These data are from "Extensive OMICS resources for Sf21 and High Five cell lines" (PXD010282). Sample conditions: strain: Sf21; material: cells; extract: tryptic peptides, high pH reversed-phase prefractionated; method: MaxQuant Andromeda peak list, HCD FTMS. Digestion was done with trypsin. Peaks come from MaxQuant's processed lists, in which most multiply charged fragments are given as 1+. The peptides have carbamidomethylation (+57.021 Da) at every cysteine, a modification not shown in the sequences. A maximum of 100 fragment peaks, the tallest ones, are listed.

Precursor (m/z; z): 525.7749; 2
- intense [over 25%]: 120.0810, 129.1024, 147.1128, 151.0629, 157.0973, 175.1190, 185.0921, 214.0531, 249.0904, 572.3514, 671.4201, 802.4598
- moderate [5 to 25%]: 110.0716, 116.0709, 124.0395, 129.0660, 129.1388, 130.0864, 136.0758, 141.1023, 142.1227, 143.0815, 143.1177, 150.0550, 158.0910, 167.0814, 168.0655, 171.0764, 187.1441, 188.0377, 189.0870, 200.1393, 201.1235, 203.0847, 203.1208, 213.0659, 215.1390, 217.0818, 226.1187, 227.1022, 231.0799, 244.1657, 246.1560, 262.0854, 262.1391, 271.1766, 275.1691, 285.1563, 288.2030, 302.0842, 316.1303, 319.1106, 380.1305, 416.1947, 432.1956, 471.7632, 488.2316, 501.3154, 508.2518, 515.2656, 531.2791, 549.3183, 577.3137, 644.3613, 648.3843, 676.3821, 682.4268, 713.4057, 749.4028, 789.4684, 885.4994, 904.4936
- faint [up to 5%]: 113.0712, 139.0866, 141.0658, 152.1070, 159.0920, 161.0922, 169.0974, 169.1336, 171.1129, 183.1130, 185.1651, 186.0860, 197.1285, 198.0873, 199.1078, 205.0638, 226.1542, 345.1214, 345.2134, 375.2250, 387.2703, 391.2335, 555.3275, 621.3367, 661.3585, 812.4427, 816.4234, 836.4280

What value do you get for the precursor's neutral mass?
Taking the proton mass 1.00728 off the m/z and then multiplying by 2 gives 1049.535 Da.

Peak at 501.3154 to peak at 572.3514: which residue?
The observed gap, 71.0360, agrees with the residue mass of alanine (A), 71.0371.

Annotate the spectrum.
175.12 y1 +R, 288.20 y2 +L, 387.27 y3 +V, 501.32 y4 +N, 572.35 y5 +A, 671.42 y6 +V, 802.46 y7 +M, 249.09 b2 +TM(+15.99), 380.13 b3 +M, 158.09 y1-NH3, 271.18 y2-NH3, 555.33 y5-NH3, 885.50 y8-CH4SO, 185.09 b2-CH4SO, 231.08 b2-H2O, 316.13 b3-CH4SO, 285.16 int VAN, 416.19 int MVAN

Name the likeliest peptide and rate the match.
TM(+15.99)MVANVLR (secure)

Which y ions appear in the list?
y1, y2, y3, y4, y5, y6 and y7.

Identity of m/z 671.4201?
Ion: y6. m/z: 671.4201. Corresponds to the last 6 residues (VANVLR), charge 1+.

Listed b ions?
b2 and b3.